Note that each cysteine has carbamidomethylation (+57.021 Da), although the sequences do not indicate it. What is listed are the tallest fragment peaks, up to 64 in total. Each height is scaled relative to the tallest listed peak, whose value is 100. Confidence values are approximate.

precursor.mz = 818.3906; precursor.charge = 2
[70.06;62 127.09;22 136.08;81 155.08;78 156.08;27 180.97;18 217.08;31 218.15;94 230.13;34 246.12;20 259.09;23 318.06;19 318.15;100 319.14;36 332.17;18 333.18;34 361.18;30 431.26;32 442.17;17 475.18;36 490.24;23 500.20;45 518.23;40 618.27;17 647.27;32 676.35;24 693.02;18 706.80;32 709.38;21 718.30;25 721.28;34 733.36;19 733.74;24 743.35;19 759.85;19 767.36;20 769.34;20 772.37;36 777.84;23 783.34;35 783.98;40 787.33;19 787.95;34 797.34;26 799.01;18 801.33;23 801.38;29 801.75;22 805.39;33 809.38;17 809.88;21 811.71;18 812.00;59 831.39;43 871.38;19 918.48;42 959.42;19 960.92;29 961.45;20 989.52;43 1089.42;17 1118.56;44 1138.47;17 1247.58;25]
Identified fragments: 218.15 = y2; 333.18 = y3; 676.35 = y6; 805.39 = y7; 918.48 = y8; 989.52 = y9; 1118.56 = y10; 1247.58 = y11; 155.08 = b2; 318.15 = b3; 518.23 = b5; 647.27 = b6; 718.30 = b7; 831.39 = b8; 127.09 = a2; 809.38 = precursor-18^2; 809.88 = precursor-17^2; 259.09 = int(EE); 70.06 = immonium P; 136.08 = immonium Y
Match: GPYAEEAIETLEDAK (0.99)
Molecular formula: C71H110N16O28
Theoretical neutral mass: 1634.7675 Da
Backbone bonds with an ion: 10 of 14
Organism: Haloferax mediterranei
Stretches of unproven order: G1-P2, T10-E12, A14-K15

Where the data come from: organism=Haloferax mediterranei ATCC 33500. Recorded for this sample: strain: R-4 (ATCC 33500); material: membrane fraction (detergent micelles); genotype: wild type; treatment: anaerobic with 50 mM nitrate (denitrifying); time: 6 days anaerobic incubation; medium: 20% salt water with 0.5% yeast extract; extract: Triton X-100 solubilised membrane proteins; method: reversed-phase peptide LC, positive ESI QTOF, Auto MS/MS. Proteins were subjected to digestion with trypsin. Fragmentation was carried out by CID.